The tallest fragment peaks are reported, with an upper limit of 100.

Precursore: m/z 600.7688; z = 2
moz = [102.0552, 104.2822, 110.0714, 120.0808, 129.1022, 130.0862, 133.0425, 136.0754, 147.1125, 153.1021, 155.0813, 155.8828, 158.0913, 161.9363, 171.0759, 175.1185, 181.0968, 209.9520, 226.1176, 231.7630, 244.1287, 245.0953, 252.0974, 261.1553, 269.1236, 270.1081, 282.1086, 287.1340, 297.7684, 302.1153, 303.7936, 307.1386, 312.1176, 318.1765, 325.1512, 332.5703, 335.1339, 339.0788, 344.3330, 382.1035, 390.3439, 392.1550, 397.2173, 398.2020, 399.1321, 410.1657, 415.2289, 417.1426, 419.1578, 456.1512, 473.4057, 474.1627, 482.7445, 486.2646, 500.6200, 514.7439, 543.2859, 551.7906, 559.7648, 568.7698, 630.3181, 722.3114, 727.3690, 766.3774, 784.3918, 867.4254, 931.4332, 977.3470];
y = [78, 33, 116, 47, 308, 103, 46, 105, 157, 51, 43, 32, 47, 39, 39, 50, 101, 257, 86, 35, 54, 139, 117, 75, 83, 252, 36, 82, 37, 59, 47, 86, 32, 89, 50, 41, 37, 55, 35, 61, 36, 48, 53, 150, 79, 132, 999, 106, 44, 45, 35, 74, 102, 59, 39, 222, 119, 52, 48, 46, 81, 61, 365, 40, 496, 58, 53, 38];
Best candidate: DGPM[+15.9949]GPSGAPGNK
Chance of being right: 99%
PTMs: oxidation on M4 | Theoretical neutral mass: 1199.5241 Da | Mass error: -0.9 ppm | Share of listed intensity explained: 71% | Bond coverage: 11 of 12 | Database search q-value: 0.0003 | Protein match: Collagen alpha-1(IX) chain-like (LOC116296641, A0A6P8I6A9) | Position in protein: 365-377 | Measured neutral mass: 1199.523 Da | Order not fixed by the main ion series: D1-G2
Marked peaks: 129.1022 -> y1-H2O, 130.0862 -> y1-NH3, 147.1125 -> y1, 155.0813 -> internal GP, 226.1176 -> internal GAP, 244.1287 -> y2-NH3, 245.0953 -> internal PM[+15.9949], 252.0974 -> b3-H2O, 261.1553 -> y2, 269.1236 -> internal PGN, 270.1081 -> b3, 302.1153 -> internal GPM[+15.9949], 318.1765 -> y3, 397.2173 -> y4-H2O, 398.2020 -> y4-NH3, 399.1321 -> b4-H2O, 410.1657 -> b5-CH4SO, 415.2289 -> y4, 417.1426 -> b4, 456.1512 -> b5-H2O, 474.1627 -> b5, 482.7445 -> y11-CH4SO²⁺, 486.2646 -> y5, 514.7439 -> y11²⁺, 543.2859 -> y6, 568.7698 -> precursor-CH4SO²⁺, 630.3181 -> y7, 722.3114 -> b9-CH4SO, 727.3690 -> y8, 766.3774 -> y9-H2O, 784.3918 -> y9, 867.4254 -> y10-CH4SO, 931.4332 -> y10

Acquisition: The sample under study is from Actinia fragacea. The sample: extract: SDT buffer protein extract, trypsin digest. The proteins underwent trypsin digestion. The spectra were recorded on Q Exactive HF.